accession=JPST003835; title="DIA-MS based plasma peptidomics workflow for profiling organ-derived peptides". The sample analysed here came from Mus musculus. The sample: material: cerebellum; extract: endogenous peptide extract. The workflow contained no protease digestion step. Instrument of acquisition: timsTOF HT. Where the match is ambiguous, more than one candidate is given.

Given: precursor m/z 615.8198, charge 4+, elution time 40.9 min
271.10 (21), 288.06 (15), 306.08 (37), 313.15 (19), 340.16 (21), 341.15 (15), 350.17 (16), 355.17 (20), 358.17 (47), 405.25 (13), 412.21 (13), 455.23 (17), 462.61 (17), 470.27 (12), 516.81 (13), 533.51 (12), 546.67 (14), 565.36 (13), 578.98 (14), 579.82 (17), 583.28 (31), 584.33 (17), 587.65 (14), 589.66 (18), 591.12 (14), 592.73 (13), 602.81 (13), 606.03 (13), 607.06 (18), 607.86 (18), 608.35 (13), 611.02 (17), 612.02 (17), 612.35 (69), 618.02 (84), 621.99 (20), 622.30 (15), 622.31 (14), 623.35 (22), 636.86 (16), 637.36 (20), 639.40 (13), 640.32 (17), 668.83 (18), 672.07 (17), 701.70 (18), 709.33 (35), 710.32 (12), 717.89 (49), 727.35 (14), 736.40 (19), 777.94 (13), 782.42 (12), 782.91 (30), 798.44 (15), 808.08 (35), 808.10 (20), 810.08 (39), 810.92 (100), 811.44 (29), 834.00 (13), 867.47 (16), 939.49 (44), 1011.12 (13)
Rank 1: QTGAPQGSLGEYLFERLTLKHD
Confidence: 90%
Chemical formula: C109H170N30O35
Calculated monoisotopic mass: 2459.2445 Da
Mass error: +2.3 ppm
Matched intensity: 35%
Backbone bonds with an ion: 10 of 21
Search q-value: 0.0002
Neutral mass: 2459.250 Da
Residues the ladder does not order: Q1-A4, Y12-L13, F14-K20, H21-D22
Peaks accounted for:
m/z 810.92: y13 2+
m/z 717.89: y11 2+
m/z 358.17: b4
m/z 939.49: y16 2+
m/z 709.33: b8-H2O
m/z 583.28: b6
m/z 340.16: b4-H2O
m/z 271.10: y2
m/z 701.70: y18 3+
m/z 579.82: y9 2+
m/z 455.23: b5
m/z 640.32: b7
m/z 867.47: y14 2+
m/z 622.30: b7-H2O
m/z 341.15: b4-NH3
m/z 727.35: b8
m/z 710.32: b8-NH3
m/z 782.42: y12 2+